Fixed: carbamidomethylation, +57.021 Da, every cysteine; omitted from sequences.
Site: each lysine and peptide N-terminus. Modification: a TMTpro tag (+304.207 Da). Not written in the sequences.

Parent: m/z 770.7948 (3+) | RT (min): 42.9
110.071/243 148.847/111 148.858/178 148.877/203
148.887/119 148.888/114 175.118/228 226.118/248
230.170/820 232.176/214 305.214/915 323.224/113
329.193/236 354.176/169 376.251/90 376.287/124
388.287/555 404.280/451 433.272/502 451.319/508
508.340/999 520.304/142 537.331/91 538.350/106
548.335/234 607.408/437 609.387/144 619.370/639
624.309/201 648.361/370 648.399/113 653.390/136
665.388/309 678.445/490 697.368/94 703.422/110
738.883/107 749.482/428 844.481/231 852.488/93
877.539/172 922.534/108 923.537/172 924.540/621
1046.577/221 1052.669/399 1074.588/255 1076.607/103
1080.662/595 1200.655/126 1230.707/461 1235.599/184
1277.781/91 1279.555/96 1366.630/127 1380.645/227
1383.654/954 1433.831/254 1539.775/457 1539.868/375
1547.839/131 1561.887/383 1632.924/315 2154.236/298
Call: QSQKPQQQAAVGK
Est. probability: 99%
Modifications: only the fixed ones | Error: -0.5 ppm | Cleavages seen: 11 of 12 | Protein match: PHD finger protein 3 (Phf3, B2RQG2) | Residues: 604-616 | Protein's organism: Mus musculus | Precursor neutral mass: 2309.363 Da | Residues the ladder does not order: P5-Q6
Assignments:
305.21 → cleaved tag
354.18 → PQQ internal
433.27 → b1+
451.32 → y1+
508.34 → y2+
520.30 → b2+
607.41 → y3+
624.31 → PQQQAA internal
648.36 → b3+
648.40 → SQK internal
653.39 → b6++
678.45 → y4+
749.48 → y5+
852.49 → b10++
877.54 → y6+
1052.67 → a4+
1080.66 → b4+
1230.71 → y9+
1433.83 → b7+
1561.89 → b8+
1632.92 → b9+

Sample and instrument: The sample was prepared from Mus musculus. Digested with trypsin. MS/MS acquired on Orbitrap Fusion Lumos.